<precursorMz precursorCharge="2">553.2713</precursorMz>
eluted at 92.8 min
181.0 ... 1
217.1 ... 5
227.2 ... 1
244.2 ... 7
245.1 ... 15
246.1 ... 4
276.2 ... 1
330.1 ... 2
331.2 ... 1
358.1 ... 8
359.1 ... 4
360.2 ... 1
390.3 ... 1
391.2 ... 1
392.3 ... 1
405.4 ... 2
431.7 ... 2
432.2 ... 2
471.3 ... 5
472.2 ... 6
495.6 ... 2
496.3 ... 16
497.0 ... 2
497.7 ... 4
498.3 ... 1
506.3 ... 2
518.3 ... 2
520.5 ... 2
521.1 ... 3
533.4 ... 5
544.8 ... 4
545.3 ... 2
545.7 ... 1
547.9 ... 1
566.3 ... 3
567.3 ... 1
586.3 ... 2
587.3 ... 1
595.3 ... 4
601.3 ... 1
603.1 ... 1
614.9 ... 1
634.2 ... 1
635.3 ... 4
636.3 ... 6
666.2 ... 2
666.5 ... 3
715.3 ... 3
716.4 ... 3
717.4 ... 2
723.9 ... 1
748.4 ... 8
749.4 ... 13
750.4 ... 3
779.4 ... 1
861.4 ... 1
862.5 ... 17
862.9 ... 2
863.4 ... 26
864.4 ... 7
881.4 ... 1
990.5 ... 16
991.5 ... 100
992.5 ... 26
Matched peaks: 862.5 b(7) | 990.5 b(8) or y(8) | 245.1 b(2) | 358.1 b(3) | 748.4 y(6) | 244.2 y(2) | 217.1 a(2) | 471.3 b(4) | 635.3 y(5) | 715.3 b(6) | 586.3 b(5) | 587.3 b(5) M+1
Interpretation: DEILDEFKP
Confidence: 99%
PTMs: none | Monoisotopic mass: 1104.5339 Da | Protein: GST N-terminal domain-containing protein (AB1Y20_001968, A0AB34J7R3) | Location: 208-216 | Protein's organism: Prymnesium parvum | Order taken from the database: D1-E2, K8-P9

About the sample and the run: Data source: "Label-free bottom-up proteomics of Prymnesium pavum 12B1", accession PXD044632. Species of origin: Prymnesium parvum. Experimental condition: strain: 12B1; material: lyophilized cell pellet; extract: tryptic peptides (urea/SDS lysate). Protease for the digest: trypsin. MS/MS on Orbitrap Fusion, fragmentation by CID. Fragment m/z values are accurate only to about 0.5.